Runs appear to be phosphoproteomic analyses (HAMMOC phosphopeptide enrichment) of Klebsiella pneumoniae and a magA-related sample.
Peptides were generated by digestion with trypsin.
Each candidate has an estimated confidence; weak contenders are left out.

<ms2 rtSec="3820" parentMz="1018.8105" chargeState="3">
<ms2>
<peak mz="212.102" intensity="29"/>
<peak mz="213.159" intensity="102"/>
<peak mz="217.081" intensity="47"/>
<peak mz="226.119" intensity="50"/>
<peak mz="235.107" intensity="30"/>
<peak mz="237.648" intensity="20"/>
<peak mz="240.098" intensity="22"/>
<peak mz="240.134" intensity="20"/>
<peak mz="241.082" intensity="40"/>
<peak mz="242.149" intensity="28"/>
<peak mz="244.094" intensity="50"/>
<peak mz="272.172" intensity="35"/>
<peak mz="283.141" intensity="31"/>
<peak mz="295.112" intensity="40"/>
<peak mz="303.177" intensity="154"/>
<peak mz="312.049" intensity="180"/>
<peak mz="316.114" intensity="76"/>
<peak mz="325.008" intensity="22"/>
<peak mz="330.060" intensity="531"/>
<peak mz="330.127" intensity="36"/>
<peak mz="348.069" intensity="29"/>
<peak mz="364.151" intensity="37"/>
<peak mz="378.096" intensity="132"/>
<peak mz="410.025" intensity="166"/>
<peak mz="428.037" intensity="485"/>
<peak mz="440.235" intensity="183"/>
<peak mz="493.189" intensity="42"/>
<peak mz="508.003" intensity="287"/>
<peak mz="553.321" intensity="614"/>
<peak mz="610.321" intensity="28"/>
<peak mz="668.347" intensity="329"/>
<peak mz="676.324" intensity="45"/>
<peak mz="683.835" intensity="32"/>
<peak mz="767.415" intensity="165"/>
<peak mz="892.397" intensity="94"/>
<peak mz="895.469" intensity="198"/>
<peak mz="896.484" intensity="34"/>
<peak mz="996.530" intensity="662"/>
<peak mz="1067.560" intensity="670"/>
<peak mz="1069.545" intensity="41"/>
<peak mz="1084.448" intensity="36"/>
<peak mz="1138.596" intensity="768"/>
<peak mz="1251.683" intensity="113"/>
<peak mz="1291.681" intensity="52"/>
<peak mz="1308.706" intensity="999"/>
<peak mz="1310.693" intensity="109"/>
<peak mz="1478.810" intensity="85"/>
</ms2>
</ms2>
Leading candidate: IVDDM(+15.99)FDTMYAEEGIGLAATQVDIHQR
Probability: 0.55
Close rivals: IVDDMFDTM(+15.99)YAEEGIGLAATQVDIHQR (confidence 0.40)
The site of the modification is ambiguous.
Assigned peaks, assuming the first:
- b2+, 213.159
- internal-DT, 217.081
- internal-YA, 235.107
- internal-GLA, 242.149
- internal-M(+15.99)F, 295.112
- y2+, 303.177
- internal-EEG, 316.114
- internal-FDT, 364.151
- internal-DDM(+15.99), 378.096
- y3+, 440.235
- y4+, 553.321
- y5+, 668.347
- y6+, 767.415
- y7+, 895.469
- y8+, 996.530
- y9+, 1067.560
- y10+, 1138.596
- y11+, 1251.683
- y12-NH3+, 1291.681
- y12+, 1308.706
- y14+, 1478.810